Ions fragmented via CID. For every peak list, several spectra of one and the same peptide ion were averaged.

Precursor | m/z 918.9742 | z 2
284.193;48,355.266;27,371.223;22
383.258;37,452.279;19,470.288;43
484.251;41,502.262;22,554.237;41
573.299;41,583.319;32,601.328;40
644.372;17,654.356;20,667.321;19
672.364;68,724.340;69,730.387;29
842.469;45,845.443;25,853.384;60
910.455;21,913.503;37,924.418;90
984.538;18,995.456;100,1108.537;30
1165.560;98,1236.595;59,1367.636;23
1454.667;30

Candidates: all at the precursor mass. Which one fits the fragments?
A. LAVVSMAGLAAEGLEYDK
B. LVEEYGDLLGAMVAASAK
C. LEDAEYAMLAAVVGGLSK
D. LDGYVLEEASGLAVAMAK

Option: A; peptide: LAVVSMAGLAAEGLEYDK. Compare the matched b and y ions: 19 for A, 0 for B, 0 for C and 0 for D.

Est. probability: 0.99
Peak assignments: 284.193 (b3) | 355.266 (a4) | 383.258 (b4) | 452.279 (b5-H2O) | 470.288 (b5) | 554.237 (y4) | 583.319 (b6-H2O) | 601.328 (b6) | 644.372 (a7) | 654.356 (b7-H2O) | 667.321 (y5) | 672.364 (b7) | 724.340 (y6) | 842.469 (b9) | 853.384 (y7) | 910.455 (parent-NH3 2+) | 913.503 (b10) | 924.418 (y8) | 984.538 (b11) | 995.456 (y9) | 1108.537 (y10) | 1165.560 (y11) | 1236.595 (y12) | 1367.636 (y13) | 1454.667 (y14)